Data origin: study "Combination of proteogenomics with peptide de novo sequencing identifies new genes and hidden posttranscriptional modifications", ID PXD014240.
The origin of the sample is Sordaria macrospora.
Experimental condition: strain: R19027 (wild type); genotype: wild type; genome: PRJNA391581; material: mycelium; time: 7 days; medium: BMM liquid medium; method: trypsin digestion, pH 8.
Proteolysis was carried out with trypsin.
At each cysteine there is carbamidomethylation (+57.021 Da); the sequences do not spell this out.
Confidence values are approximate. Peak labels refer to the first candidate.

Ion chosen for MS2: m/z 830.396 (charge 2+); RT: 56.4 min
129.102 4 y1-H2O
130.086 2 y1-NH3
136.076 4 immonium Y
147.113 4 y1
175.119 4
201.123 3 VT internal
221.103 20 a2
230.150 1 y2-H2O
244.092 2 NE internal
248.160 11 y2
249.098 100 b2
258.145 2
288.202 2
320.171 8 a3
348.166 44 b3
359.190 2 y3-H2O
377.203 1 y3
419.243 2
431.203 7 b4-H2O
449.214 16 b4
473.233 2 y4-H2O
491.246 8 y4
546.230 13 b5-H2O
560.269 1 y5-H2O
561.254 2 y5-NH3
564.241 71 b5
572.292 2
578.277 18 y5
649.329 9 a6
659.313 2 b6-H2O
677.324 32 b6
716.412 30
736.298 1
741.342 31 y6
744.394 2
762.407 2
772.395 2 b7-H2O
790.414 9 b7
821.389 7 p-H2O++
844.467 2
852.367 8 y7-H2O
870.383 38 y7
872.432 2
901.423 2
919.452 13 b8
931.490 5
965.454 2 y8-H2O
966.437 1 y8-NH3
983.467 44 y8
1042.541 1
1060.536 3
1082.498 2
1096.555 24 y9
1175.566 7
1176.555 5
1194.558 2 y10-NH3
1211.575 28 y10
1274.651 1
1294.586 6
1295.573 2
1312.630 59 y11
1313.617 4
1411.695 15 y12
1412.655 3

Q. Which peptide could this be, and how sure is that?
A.
- [Gln->pyro-Glu]-QHVTDLLEYSNETK	firm

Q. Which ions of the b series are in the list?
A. b2, b3, b4, b5, b6, b7 and b8.

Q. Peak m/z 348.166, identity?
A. m/z 348.166, ion b3, the first 3 residues (QHV), charge 1+.

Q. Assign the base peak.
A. m/z 249.098 is due to b2, that is, the first 2 residues (QH), charge 1+.